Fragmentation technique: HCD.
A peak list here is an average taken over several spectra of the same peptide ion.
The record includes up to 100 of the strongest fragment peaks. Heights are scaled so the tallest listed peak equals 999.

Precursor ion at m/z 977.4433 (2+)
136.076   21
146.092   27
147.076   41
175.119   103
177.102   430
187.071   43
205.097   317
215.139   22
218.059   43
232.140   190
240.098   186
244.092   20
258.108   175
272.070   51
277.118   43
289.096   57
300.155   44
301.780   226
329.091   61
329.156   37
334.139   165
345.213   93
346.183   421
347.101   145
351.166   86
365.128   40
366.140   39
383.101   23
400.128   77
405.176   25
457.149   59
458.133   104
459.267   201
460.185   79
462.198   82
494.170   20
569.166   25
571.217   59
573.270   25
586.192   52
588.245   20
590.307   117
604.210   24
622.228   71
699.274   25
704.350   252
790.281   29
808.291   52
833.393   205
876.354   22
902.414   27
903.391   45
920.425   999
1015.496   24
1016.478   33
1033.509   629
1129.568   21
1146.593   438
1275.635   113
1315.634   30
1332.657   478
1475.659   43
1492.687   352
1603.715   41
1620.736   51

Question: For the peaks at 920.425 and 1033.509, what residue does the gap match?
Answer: The spacing of 113.084 matches leucine or isoleucine (L/I), whose residue mass is 113.084.

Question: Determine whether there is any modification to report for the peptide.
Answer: Yes, this peptide has carbamidomethylation on C5.

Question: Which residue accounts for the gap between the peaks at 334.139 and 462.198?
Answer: Spacing 128.059 -> glutamine (Q), residue mass 128.059.

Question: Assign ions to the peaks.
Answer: 175.12 (y1 +R), 232.14 (y2 +G), 346.18 (y3 +N), 459.27 (y4 +I), 590.31 (y5 +M), 704.35 (y6 +N), 833.39 (y7 +E), 920.43 (y8 +S), 1033.51 (y9 +L), 1146.59 (y10 +L), 1275.64 (y11 +E), 1332.66 (y12 +G), 1492.69 (y13 +C[Carbamidomethyl]), 1620.74 (y14 +Q), 205.10 (b2 +GF), 334.14 (b3 +E), 462.20 (b4 +Q), 622.23 (b5 +C[Carbamidomethyl]), 808.29 (b7 +GE), 329.16 (y3-17), 902.41 (y8-18), 1015.50 (y9-18), 1129.57 (y10-17), 1315.63 (y12-17), 1475.66 (y13-17), 1603.72 (y14-17), 790.28 (b7-18), 177.10 (a2), 187.07 (internal GE), 218.06 (internal C[Carbamidomethyl]G), 240.10 (internal EQ-18), 244.09 (internal EN), 258.11 (internal EQ), 277.12 (internal FE), 289.10 (internal QC[Carbamidomethyl]), 300.16 (internal GEL), 329.09 (internal C[Carbamidomethyl]GE-18), 347.10 (internal C[Carbamidomethyl]GE), 405.18 (internal FEQ), 460.19 (internal C[Carbamidomethyl]GEL)

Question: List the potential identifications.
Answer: GFEQC[Carbamidomethyl]GELLSENMINGR [99%]

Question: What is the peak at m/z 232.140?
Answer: m/z 232.140 is assigned as y2, that is, the last 2 residues (GR), charge 1+.

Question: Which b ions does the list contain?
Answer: b2, b3, b4, b5 and b7.

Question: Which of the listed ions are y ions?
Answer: y1, y2, y3, y4, y5, y6, y7, y8, y9, y10, y11, y12, y13 and y14.

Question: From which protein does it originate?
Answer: Protein YecM (yecM, P52007), residues 59 to 75.